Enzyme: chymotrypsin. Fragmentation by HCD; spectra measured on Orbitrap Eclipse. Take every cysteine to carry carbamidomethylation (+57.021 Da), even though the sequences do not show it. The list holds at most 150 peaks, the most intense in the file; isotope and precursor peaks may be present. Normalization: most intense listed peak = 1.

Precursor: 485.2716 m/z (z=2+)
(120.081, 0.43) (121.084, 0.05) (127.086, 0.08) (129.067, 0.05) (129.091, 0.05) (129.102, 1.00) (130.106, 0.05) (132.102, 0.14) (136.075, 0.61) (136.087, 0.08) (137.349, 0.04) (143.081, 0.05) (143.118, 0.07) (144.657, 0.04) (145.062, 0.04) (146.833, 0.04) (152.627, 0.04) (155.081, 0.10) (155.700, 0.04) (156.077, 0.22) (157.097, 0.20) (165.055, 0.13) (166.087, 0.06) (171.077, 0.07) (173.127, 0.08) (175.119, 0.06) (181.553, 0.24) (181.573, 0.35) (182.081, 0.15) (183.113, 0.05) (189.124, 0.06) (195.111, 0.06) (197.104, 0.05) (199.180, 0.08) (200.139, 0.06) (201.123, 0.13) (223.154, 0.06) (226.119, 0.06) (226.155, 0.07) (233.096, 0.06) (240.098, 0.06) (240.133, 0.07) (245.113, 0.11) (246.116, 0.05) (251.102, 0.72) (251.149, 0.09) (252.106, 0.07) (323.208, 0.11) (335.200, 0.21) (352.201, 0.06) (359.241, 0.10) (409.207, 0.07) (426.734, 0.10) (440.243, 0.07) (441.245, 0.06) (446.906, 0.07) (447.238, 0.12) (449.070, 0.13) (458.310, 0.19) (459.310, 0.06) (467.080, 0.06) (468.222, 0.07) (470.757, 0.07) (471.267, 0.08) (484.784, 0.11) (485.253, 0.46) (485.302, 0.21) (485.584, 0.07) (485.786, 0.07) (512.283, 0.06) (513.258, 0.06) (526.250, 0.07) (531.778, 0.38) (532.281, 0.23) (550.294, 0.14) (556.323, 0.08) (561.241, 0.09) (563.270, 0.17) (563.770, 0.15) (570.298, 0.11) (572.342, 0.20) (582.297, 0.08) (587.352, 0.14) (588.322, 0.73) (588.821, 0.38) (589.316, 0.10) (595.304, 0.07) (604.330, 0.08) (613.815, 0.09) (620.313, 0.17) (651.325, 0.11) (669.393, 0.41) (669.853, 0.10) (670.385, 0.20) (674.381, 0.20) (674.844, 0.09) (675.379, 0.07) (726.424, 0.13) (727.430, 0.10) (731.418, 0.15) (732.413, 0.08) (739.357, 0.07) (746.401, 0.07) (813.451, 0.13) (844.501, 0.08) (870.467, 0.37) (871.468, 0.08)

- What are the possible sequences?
  VGSGPPKGTGL
Confidence: 99%

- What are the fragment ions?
  a(2) at 129.102, y(7) at 669.393, y(10) at 870.467, y(7)++ at 335.200, y(6) at 572.342, b(2) at 157.097, y(1) at 132.102, y(9) at 813.451, int PPK at 323.208, y(10)-H2O++ at 426.734, y(10) isotope at 871.468, int PKGTG at 441.245, y(2) at 189.124, b(3)-H2O at 226.119, a(2) isotope at 130.106